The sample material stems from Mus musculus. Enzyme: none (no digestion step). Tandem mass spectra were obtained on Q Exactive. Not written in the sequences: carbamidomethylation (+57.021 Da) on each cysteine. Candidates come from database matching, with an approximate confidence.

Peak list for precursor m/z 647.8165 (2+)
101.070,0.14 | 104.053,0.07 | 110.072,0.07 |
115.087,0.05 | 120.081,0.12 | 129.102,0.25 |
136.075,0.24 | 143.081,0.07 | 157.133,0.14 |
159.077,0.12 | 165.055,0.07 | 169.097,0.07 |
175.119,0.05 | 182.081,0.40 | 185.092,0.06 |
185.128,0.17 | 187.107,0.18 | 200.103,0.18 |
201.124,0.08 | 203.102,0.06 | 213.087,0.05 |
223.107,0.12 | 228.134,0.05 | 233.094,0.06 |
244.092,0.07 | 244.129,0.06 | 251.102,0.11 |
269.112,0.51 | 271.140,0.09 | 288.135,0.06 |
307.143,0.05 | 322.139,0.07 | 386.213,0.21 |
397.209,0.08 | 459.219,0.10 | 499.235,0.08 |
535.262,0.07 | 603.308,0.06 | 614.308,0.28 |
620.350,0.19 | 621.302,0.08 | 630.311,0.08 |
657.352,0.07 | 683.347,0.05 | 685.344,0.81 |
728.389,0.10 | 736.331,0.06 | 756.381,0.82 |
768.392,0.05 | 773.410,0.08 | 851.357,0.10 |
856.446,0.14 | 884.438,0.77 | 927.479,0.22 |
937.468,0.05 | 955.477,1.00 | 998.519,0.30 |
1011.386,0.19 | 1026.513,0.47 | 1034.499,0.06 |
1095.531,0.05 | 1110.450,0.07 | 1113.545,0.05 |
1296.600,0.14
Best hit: RTQPMAAQAASY
Probability: 0.99
Mods: none | Calculated mass: 1293.6136 Da | Explained intensity: 69% | Species: Mus musculus | Measured neutral mass: 1293.618 Da | Residues the ladder does not order: R1-Q3, P4-M5
Marked peaks:
- 101.070: immonium Q
- 104.053: immonium M
- 115.087: AA-CO internal
- 136.075: immonium Y
- 143.081: AA internal
- 159.077: AS internal
- 182.081: y1
- 200.103: AQ internal
- 251.102: y2-H2O
- 269.112: y2
- 271.140: AAQ internal
- 322.139: y3-H2O
- 386.213: b3
- 499.235: PMAAQ internal
- 614.308: b5
- 657.352: a6
- 685.344: b6
- 728.389: a7
- 756.381: b7
- 856.446: a8
- 884.438: b8
- 927.479: a9
- 937.468: b9-H2O
- 955.477: b9
- 998.519: a10
- 1026.513: b10
- 1095.531: b11-H2O
- 1113.545: b11